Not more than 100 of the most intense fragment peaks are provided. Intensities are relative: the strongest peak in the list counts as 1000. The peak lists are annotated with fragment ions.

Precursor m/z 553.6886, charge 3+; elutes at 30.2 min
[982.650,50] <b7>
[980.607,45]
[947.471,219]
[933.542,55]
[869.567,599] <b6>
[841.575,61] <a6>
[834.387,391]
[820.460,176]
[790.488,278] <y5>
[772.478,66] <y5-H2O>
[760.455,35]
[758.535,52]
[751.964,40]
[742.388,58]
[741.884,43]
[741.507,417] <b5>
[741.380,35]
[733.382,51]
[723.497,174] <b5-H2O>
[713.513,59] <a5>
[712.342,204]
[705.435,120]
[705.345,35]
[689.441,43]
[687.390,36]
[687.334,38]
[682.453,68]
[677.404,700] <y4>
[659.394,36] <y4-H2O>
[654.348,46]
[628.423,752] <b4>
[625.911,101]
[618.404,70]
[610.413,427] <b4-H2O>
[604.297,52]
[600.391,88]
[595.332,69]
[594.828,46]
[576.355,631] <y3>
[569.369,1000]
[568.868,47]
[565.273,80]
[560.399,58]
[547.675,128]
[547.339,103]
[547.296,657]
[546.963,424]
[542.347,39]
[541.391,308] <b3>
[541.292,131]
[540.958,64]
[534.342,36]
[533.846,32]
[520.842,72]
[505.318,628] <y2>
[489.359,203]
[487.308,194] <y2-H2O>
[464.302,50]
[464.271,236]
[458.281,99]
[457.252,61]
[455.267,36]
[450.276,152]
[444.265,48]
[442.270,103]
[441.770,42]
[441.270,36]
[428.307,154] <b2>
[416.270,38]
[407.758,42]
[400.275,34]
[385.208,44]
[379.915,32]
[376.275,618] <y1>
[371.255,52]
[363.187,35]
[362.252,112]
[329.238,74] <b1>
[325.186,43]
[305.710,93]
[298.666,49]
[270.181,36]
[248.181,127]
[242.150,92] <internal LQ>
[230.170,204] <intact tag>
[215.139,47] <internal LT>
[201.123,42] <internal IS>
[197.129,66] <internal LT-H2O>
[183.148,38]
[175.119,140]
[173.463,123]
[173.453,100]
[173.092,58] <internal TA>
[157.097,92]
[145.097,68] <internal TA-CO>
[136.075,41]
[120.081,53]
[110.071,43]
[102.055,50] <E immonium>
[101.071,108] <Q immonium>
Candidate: [TMT6plex]-VVISLQLTAEK[TMT6plex] (99%)
Modified residues: a TMT 6/10/11-plex tag on the N-terminus and a TMT 6/10/11-plex tag on K11
Calculated monoisotopic mass: 1658.0384 Da
Mass error: +3.4 ppm
Explained intensity: 48%
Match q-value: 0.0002
Protein's organism: Homo sapiens
Observed mass: 1658.044 Da
Residues whose order the peaks leave open: none

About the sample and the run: The material is from Homo sapiens. Recorded for this sample: material: sperm from semen; clinical group: normal. Peptides were generated by digestion with trypsin. Mass spectrometer: Orbitrap Fusion. Fragmentation method: HCD.